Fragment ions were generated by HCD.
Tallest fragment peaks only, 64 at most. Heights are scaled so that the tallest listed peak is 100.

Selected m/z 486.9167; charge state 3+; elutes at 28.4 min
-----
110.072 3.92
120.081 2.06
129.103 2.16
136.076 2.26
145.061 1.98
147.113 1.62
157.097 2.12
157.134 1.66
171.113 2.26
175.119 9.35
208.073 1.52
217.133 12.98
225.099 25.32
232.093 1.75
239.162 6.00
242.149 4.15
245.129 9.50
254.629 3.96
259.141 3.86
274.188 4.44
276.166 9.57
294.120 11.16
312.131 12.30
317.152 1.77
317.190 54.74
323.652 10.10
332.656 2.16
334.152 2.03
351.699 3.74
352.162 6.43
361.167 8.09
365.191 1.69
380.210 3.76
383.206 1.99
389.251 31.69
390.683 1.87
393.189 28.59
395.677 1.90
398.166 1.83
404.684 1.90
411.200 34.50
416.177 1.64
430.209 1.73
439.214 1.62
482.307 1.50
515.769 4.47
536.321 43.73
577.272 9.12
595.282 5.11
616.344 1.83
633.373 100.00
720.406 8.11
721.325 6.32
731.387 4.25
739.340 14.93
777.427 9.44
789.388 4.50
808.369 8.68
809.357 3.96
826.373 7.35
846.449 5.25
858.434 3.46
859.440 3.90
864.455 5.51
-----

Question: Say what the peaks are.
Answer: 110.072 (H immonium), 120.081 (F immonium), 145.061 (internal-SG), 175.119 (y1+), 217.133 (internal-PF-CO), 225.099 (b2+), 232.093 (internal-SSG), 245.129 (internal-PF), 254.629 (b5++), 259.141 (y2-NH3+), 276.166 (y2+), 294.120 (b3-H2O+), 312.131 (b3+), 317.190 (y5++), 332.656 (b7-H2O++), 351.699 (y6-H2O++), 361.167 (b8-H2O++), 380.210 (y7-H2O++), 383.206 (a4+), 389.251 (y3+), 393.189 (b4-H2O+), 404.684 (b9-H2O++), 411.200 (b4+), 416.177 (internal-PSSGS), 515.769 (y10-H2O++), 536.321 (y4+), 577.272 (b6-H2O+), 595.282 (b6+), 616.344 (y5-NH3+), 633.373 (y5+), 720.406 (y6+), 721.325 (b8-H2O+), 739.340 (b8+), 777.427 (y7+), 826.373 (b9+), 846.449 (y8-H2O+), 864.455 (y8+)

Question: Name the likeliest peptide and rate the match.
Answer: SHSVPSSGSPFITR
Reliability: firm
Also possible: none close

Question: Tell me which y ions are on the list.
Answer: y1, y2, y3, y4, y5, y6, y7 and y8.